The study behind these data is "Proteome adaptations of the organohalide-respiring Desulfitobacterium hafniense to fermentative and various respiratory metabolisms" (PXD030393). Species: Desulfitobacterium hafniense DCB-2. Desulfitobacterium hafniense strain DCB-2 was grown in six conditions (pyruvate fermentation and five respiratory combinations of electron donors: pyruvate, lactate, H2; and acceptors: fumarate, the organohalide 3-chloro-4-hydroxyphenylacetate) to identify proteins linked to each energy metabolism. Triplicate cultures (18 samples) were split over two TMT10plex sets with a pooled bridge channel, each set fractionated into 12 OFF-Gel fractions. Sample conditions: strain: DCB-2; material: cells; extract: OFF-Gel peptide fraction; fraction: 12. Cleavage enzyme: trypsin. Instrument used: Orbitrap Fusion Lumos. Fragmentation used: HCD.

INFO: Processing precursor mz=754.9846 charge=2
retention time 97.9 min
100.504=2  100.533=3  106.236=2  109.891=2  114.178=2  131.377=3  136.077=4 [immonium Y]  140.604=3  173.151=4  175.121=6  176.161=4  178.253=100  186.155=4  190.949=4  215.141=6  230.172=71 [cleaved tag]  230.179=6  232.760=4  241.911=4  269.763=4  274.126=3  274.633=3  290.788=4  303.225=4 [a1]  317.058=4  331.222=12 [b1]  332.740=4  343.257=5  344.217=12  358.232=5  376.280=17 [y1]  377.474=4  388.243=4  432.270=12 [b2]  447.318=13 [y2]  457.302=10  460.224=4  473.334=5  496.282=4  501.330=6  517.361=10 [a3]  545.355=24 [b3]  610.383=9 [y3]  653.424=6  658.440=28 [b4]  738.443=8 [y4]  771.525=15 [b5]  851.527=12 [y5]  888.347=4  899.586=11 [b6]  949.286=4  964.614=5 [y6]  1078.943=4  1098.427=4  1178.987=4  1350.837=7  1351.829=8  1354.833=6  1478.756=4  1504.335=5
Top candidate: (tmt)-TTLLLQYAK(tmt)
How sure: 99%
Monoisotopic mass: 1507.9380 Da | Backbone bonds with an ion: 8 of 8 | From protein: Transcriptional regulator domain protein (Dhaf_0105, B8FZ91) | Taxon: Desulfitobacterium hafniense | Measured neutral mass: 1507.955 Da | Order not shown by the fragments: none